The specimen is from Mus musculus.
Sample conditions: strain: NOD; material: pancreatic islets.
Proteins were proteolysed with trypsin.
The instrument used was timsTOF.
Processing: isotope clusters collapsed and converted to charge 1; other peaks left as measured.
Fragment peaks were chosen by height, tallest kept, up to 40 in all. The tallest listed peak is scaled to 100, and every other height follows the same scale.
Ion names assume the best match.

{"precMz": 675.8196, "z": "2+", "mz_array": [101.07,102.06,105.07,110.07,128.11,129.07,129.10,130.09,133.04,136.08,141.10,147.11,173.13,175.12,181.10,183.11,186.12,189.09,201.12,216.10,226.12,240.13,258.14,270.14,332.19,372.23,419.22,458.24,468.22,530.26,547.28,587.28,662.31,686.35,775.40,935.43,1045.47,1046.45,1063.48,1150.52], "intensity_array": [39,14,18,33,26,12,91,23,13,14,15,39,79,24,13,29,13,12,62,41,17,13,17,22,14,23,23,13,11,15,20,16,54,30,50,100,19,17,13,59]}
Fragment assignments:
147.11  y1
332.19  y3
419.22  y4
547.28  y5
662.31  y6
775.40  y7
935.43  y8
468.22  y8^2
1063.48  y9
1150.52  y10
201.12  b2
129.10  y1-H2O
130.09  y1-NH3
258.14  y2-NH3
530.26  y5-NH3
1045.47  y9-H2O
1046.45  y9-NH3
183.11  b2-H2O
270.14  b3-H2O
173.13  a2
189.09  int(TS)
216.10  int(SQ)
101.07  Q immonium
133.04  C(cam) immonium
Peptide call: VTSQC[Carbamidomethyl]LDQSGQK (prob. 99%)
Mods: carbamidomethylation on C5 | Molecular formula: C53H91N17O22S | Precursor error: +0.1 ppm | Bonds covered: 9 of 11 | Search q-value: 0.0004 | Neutral mass: 1349.625 Da | Residues the ladder does not order: V1-T2, G10-Q11